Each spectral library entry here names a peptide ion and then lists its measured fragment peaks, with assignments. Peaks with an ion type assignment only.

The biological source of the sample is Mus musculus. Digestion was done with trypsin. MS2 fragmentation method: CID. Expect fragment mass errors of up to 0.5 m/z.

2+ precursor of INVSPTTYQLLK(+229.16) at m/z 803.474
327.3 8 b3
376.4 31 y1
414.3 14 b4
489.4 26 y2
596.8 58 y8²⁺
602.4 21 y3
640.4 37 y9²⁺
689.9 29 y10²⁺
696.3 8 b7-NH3
713.5 14 y4-NH3 or b7
730.5 41 y4
747.1 8 y11²⁺
794.7 59 precursor-H2O²⁺
876.4 13 b8
994.6 15 y6
1117.5 16 b10
1192.8 100 y8
1230.7 28 b11
1279.9 31 y9
Confidence: near certain, 99%

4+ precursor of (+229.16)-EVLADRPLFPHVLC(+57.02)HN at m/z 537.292
270.1 7 y2
438.8 8 y7²⁺
457.2 8 b6²⁺
464.1 14 y11³⁺
502.4 100 y12³⁺ or b11³⁺
525.2 3 y4-H2O
526.1 15 y4-NH3 or y13³⁺
533.0 37 precursor-H2O⁴⁺
543.2 14 y4
544.2 4 y4 M+1
562.4 10 b8²⁺
617.2 11 y10²⁺
626.4 20 b14³⁺
636.0 91 b9²⁺
642.2 35 y5
643.3 4 y5 M+1
672.3 41 b15³⁺
684.6 16 b10²⁺
753.0 28 y12²⁺ or b11²⁺
757.3 6 b5
939.2 5 b14²⁺
Confidence: near certain, 99%